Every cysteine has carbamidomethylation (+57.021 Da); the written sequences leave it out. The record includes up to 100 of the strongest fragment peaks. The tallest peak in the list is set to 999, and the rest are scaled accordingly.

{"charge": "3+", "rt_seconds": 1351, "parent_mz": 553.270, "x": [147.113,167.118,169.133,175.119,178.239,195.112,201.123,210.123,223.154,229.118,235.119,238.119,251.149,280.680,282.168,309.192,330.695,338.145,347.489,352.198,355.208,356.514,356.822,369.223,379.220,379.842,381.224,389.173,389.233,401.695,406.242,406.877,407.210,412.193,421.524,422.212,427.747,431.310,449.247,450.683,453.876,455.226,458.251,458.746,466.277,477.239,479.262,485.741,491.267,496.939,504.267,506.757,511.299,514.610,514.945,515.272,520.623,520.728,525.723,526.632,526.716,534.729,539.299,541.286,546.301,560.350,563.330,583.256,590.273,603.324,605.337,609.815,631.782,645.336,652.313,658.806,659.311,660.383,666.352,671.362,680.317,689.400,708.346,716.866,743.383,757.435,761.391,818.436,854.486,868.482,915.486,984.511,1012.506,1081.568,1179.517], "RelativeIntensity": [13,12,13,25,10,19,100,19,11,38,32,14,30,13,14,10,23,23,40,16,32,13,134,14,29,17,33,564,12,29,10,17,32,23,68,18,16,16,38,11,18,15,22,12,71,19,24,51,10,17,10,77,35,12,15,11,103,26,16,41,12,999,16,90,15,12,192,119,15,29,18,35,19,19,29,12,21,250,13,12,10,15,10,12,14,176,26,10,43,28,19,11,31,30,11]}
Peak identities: 147.113 [y1], 431.310 [y3], 560.350 [y4], 280.680 [y4(2+)], 689.400 [y5], 818.436 [y6], 915.486 [y7], 458.251 [y7(2+)], 590.273 [y9(2+)], 658.806 [y10(2+)], 229.118 [b2], 479.262 [b4], 449.247 [y7-H2O(2+)], 984.511 [y8-H3PO4], 1081.568 [y9-H3PO4], 541.286 [y9-H3PO4(2+)], 609.815 [y10-H3PO4(2+)], 666.352 [y11-H3PO4(2+)], 645.336 [b6-H3PO4], 201.123 [a2]
ID: DLLHPS[+79.9663]PEEEKRK (90%)
Modified residues: phosphorylation on S6
Explained intensity: 12%
Bonds covered: 9 of 12
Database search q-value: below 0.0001
Protein: Small ribosomal subunit protein eS27 (Rps27, Q6ZWU9)
Observed mass: 1656.788 Da
Order not fixed by the main ion series: D1-L2, P5-S6, K11-R12

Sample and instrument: The sample derives from Mus musculus. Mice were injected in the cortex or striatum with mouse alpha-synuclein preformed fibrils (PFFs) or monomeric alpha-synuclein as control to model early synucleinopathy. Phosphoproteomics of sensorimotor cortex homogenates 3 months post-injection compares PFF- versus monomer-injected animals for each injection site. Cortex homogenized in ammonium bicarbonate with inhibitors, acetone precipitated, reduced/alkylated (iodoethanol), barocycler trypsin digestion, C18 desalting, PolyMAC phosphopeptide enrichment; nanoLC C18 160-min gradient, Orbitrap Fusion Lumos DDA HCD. Conditions of this sample: strain: C57; material: sensorimotor cortex homogenate; treatment: alpha-synuclein preformed fibrils; time: 3 months post-injection; extract: phosphopeptide enrichment (PolyMAC). Digestion of the proteins employed trypsin. Note that the data were acquired on Orbitrap Fusion Lumos with HCD fragmentation.